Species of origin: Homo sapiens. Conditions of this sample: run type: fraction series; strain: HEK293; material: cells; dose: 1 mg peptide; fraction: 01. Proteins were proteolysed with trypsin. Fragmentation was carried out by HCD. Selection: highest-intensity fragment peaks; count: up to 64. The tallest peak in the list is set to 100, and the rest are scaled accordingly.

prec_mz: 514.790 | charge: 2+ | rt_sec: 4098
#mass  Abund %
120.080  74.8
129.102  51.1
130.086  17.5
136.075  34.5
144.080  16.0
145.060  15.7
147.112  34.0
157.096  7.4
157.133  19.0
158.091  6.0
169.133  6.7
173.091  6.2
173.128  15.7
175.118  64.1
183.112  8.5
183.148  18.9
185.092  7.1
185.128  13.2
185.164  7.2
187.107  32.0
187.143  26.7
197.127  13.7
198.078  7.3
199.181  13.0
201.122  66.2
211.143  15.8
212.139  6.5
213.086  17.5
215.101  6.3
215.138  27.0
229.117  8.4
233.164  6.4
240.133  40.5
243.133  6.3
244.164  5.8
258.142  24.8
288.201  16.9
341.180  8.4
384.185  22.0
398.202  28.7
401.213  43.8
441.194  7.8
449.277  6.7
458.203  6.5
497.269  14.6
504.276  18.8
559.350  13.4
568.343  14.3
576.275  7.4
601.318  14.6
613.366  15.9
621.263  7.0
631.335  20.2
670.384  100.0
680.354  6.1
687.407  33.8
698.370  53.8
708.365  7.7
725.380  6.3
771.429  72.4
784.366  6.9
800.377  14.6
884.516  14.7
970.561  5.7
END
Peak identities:
670.384 → y6
771.429 → y7
175.118 → y1
401.213 → y3
240.133 → b2-H2O
398.202 → b4-H2O
258.142 → b2
384.185 → y3-NH3
613.366 → y5
145.060 → b1
884.516 → y8
497.269 → b5-H2O
341.180 → b3-H2O
158.091 → y1-NH3
Candidates:
- [+43.0058]-TLTGVLPER	99%
PTMs: carbamylation on the N-terminus; Explained intensity: 35%; Bonds covered: 6 of 8; Protein match: Ubiquitin-like domain-containing CTD phosphatase 1 (UBLCP1, Q8WVY7); Location: 34-42; Protein's organism: Homo sapiens; Observed mass: 1027.565 Da